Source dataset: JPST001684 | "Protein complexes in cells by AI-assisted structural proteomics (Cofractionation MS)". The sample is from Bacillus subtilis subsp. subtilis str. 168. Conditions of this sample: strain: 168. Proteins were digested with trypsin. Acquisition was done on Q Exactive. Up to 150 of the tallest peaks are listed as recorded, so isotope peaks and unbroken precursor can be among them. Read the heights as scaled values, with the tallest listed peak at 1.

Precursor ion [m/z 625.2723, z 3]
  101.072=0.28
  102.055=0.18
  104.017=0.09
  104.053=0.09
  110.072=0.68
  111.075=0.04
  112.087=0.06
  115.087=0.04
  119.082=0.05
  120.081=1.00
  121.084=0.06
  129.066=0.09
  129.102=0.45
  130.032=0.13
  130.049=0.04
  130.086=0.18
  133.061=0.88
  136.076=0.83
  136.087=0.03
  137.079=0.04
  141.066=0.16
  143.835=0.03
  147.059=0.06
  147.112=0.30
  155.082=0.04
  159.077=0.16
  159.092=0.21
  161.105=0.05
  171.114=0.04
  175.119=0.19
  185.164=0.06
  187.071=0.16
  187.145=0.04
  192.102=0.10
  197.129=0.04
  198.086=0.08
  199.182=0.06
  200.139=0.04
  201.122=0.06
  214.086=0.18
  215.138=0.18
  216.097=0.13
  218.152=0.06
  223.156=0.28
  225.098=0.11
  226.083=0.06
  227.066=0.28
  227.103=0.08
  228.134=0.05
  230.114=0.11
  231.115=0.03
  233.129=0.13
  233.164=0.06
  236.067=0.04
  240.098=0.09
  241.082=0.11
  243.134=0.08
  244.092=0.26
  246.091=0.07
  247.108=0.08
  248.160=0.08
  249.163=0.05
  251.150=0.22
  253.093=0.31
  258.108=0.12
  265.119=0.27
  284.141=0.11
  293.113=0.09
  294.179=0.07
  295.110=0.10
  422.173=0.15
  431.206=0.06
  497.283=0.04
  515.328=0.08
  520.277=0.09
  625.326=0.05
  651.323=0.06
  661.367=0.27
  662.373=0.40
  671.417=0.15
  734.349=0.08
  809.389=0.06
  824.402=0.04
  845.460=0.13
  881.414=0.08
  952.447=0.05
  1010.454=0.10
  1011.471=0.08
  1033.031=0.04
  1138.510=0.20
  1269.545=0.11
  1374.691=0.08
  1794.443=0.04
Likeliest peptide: ADYDRLFEQMNTQEN
P(correct): 99%
Other contenders: none found
PTMs: none
Precursor error: +0.1 ppm
Cleavages seen: 7 of 14
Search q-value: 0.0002
From protein: Uncharacterized oxidoreductase DltE (dltE, P39577)
Protein positions: 238-252
Peak identities: imm. F 120.081 | y1 133.061 | imm. Y 136.076 | imm. Q 101.072 | y2-H2O 244.092 | b9 1138.510 | imm. E 102.055 | a2 159.077 | b2 187.071 | b10 1269.545 | b8 1010.454 | imm. M 104.053 | b7 881.414 | b6 734.349 | imm. F isotope 121.084 | imm. R-NH3 112.087 | imm. Y isotope 137.079